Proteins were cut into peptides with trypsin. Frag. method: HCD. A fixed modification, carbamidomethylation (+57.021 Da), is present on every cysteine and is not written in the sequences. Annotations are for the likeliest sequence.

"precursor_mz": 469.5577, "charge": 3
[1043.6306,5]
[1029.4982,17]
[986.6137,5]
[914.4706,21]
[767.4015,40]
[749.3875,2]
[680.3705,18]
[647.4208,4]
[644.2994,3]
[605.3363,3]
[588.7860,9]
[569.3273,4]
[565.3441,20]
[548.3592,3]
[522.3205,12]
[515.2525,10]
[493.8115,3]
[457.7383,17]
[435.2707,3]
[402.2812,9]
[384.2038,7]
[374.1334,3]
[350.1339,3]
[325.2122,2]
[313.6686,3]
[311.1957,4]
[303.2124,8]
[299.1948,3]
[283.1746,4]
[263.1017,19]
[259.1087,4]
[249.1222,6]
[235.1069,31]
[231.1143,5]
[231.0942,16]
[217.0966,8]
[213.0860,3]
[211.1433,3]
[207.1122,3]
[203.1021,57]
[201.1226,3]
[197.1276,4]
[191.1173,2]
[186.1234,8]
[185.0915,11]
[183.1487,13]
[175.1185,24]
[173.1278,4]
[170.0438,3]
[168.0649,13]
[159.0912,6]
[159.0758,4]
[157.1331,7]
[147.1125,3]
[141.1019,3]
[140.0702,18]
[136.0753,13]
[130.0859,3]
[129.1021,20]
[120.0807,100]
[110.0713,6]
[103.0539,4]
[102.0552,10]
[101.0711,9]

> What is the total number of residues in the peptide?
It contains 11 residues.

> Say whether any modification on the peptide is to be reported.
Negative.

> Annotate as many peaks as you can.
175.1185 is y1 +R; 303.2124 is y2 +K; 402.2812 is y3 +V; 565.3441 is y4 +Y; 283.1746 is y4(2+); 680.3705 is y5 +D; 767.4015 is y6 +S; 384.2038 is y6(2+); 914.4706 is y7 +F; 457.7383 is y7(2+); 1029.4982 is y8 +D; 515.2525 is y8(2+); 588.7860 is y9(2+) +F; 231.0942 is b2 +TE; 749.3875 is y6-H2O; 644.2994 is y10-H2O(2+); 213.0860 is b2-H2O; 203.1021 is a2; 207.1122 is internal FS-CO; 217.0966 is internal FS-H2O; 235.1069 is internal FS; 263.1017 is internal FD; 350.1339 is internal DFS; 102.0552 is imm(E); 120.0807 is imm(F); 136.0753 is imm(Y)

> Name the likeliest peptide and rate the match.
TEFDFSDYVKR
ID confidence: 99%
Competing matches: n/a

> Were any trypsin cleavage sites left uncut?
1, C-terminal to K10.